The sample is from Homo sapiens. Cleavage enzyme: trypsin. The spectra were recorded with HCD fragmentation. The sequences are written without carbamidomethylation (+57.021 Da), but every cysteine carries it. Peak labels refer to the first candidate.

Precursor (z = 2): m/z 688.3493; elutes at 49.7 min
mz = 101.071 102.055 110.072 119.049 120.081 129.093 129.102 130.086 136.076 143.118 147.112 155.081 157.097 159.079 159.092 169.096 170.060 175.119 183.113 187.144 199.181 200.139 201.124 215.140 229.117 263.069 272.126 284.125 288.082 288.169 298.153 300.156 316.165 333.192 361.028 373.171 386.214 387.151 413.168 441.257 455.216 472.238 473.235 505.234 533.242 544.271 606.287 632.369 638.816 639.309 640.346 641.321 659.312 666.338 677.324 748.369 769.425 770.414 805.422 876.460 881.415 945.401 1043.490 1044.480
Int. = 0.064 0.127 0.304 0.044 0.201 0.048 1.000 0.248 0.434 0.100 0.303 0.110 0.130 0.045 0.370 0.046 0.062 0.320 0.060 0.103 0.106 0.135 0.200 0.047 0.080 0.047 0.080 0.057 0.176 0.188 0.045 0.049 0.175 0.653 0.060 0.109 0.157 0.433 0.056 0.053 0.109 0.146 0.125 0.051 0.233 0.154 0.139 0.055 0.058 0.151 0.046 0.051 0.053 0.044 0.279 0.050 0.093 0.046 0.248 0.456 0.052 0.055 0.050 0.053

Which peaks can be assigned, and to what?
y1+ at 147.11; y2+ at 333.19; y4+ at 505.23; y5+ at 606.29; y6+ at 677.32; y7+ at 805.42; y8+ at 876.46; y12++ at 638.82; b2+ at 157.10; b3+ at 272.13; b4+ at 387.15; b8+ at 770.41; b11+ at 1043.49; y1-NH3+ at 130.09; y2-NH3+ at 316.17; y6-H2O+ at 659.31; y10-NH3++ at 544.27; a2+ at 129.10; AK internal at 200.14; DI-CO internal at 201.12; DI internal at 229.12; GDD internal at 288.08; DIA internal at 300.16; Imm-W at 159.09

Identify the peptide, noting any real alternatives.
{"VGDDIAKATGDWK": "near certain, 99%"}

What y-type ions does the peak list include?
y1, y2, y4, y5, y6, y7, y8 and y12.

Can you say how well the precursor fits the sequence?
The m/z should be 688.3462 in theory, so the error is +4.4 ppm.

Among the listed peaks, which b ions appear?
b2, b3, b4, b8 and b11.

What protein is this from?
Large ribosomal subunit protein uL11 (RPL12, P30050), residues 42 to 54.